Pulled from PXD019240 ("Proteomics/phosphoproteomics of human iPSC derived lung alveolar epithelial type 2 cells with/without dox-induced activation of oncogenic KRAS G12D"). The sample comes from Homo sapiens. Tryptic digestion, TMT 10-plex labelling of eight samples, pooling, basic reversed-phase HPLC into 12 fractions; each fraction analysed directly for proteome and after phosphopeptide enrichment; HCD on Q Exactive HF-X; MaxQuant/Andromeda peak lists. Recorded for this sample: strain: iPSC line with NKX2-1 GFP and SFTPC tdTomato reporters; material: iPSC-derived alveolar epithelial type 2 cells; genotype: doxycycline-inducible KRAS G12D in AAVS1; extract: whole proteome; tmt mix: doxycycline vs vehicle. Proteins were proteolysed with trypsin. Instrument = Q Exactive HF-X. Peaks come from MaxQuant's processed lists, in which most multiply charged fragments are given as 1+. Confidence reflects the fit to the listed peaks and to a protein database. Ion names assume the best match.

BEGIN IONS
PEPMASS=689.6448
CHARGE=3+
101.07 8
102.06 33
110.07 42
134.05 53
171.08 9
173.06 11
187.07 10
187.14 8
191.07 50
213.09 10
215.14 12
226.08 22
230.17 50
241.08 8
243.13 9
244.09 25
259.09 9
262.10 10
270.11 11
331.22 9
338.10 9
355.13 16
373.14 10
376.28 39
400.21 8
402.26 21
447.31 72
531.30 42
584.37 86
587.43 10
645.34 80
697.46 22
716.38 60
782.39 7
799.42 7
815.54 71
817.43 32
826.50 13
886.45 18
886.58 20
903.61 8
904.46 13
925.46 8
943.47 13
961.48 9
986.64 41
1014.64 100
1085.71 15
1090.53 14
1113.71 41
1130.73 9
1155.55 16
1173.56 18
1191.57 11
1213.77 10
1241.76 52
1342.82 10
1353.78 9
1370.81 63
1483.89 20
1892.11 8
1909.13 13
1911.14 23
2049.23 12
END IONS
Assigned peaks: 134.05: y1; 191.07: y2; 262.10: y3; 331.22: b1; 402.26: b2; 531.30: b3; 645.34: b4; 716.38: b5; 817.43: b6; 904.46: b7; 961.48: b8; 1090.53: b9; 1191.57: b10; 173.06: y2-H2O; 244.09: y3-H2O; 373.14: y4-H2O; 799.42: b6-H2O; 886.45: b7-H2O; 943.47: b8-H2O; 1173.56: b10-H2O; 102.06: Imm-E; 230.17: whole tag
Candidate: (tmt)-TAENATSGETLEENEAGD
Estimated confidence: firm
PTMs: a TMT 6/10/11-plex tag on the N-terminus; Chemical formula: C79[13C]4H132N21[15N]O39; Mass error: -0.0 ppm; Intensity explained: 37%; Backbone bonds with an ion: 13 of 17; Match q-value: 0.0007; Source protein: Proliferation-associated protein 2G4 (PA2G4, Q9UQ80); Position in protein: 377-394; Protein's organism: Homo sapiens